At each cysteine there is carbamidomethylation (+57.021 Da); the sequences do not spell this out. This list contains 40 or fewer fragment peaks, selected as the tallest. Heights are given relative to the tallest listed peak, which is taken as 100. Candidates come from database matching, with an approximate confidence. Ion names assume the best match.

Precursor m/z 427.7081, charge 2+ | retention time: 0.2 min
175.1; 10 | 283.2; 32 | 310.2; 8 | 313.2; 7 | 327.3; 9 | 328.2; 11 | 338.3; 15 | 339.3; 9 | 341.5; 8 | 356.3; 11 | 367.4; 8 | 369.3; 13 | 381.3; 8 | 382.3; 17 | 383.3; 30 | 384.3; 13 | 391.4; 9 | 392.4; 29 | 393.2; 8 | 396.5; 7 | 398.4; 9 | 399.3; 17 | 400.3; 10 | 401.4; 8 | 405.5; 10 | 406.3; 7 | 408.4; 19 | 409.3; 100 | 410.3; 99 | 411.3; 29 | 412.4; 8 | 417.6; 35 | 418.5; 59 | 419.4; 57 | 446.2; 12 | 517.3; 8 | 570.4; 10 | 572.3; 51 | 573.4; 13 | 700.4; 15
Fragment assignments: [(175.1, "y1 +R"), (338.3, "y2 +Y"), (409.3, "y3 +A"), (572.3, "y4 +Y"), (700.4, "y5 +Q"), (283.2, "b3 +(+26.02)-AGQ"), (446.2, "b4 +Y"), (517.3, "b5 +A"), (391.4, "y3-18"), (418.5, "parent-18(2+)"), (573.4, "y4+i")]
Candidates:
1. (+26.02)-AGQYAYR: 85%
2. another sequence or form: 15%
Calculated mass: 853.4083 Da | Precursor mass error: -7.7 ppm | Share of listed intensity explained: 39% | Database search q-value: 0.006 | Residues whose order the peaks leave open: A1-G2

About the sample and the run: Protein digestion was performed with trypsin. Analysis was carried out on LTQ Orbitrap Velos. Fragment tolerance: 0.5 m/z.